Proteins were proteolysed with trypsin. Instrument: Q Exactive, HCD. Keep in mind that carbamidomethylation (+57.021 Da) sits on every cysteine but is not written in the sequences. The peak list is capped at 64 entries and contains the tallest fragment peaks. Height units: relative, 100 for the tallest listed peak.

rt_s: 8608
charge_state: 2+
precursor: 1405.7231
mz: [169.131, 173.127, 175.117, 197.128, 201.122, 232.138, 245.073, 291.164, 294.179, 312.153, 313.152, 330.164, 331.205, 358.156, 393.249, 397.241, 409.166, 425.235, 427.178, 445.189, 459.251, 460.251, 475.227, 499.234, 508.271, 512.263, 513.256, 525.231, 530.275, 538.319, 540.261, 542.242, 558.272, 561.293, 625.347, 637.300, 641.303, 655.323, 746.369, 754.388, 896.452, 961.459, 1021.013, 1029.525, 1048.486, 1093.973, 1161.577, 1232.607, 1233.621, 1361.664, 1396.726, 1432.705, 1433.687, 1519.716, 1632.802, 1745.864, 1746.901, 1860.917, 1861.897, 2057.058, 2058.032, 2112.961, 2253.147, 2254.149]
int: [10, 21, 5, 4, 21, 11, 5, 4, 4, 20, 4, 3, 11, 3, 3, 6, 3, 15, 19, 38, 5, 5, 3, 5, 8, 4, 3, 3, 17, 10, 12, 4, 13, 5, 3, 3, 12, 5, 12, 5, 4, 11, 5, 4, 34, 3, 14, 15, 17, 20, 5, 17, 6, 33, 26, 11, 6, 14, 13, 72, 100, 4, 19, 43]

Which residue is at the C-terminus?
The residue is arginine (R).

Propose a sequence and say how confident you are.
SIEDLPVPVDILSAEALSNTGQTEVGR - 0.99

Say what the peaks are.
y1+ = 175.12 | y2+ = 232.14 | y3+ = 331.21 | y4+ = 460.25 | y5+ = 561.29 | y7+ = 746.37 | y9+ = 961.46 | y10+ = 1048.49 | y11+ = 1161.58 | y12+ = 1232.61 | y13+ = 1361.66 | y14+ = 1432.71 | y15+ = 1519.72 | y16+ = 1632.80 | y17+ = 1745.86 | y18+ = 1860.92 | y20+ = 2057.06 | y22+ = 2253.15 | b2+ = 201.12 | b3+ = 330.16 | b4+ = 445.19 | b5+ = 558.27 | b6+ = 655.32 | b7+ = 754.39 | b3-H2O+ = 312.15 | b4-H2O+ = 427.18 | b5-H2O+ = 540.26 | a2+ = 173.13 | a5+ = 530.28 | parent-H2O++ = 1396.73 | int. PV-CO = 169.13 | int. PV = 197.13 | int. ED = 245.07 | int. PVP = 294.18 | int. IED = 358.16 | int. PVPV = 393.25 | int. DLPV = 425.24 | int. PVPVD = 508.27 | int. PVDIL = 538.32 | int. PVDILS = 625.35 | y12+ M+1 = 1233.62 | y22+ M+1 = 2254.15

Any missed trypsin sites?
Missed sites: 0.

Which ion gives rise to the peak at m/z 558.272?
You are looking at b5+ at m/z 558.272, which corresponds to the first 5 residues (SIEDL), charge 1+.

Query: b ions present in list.
b2, b3, b4, b5, b6 and b7.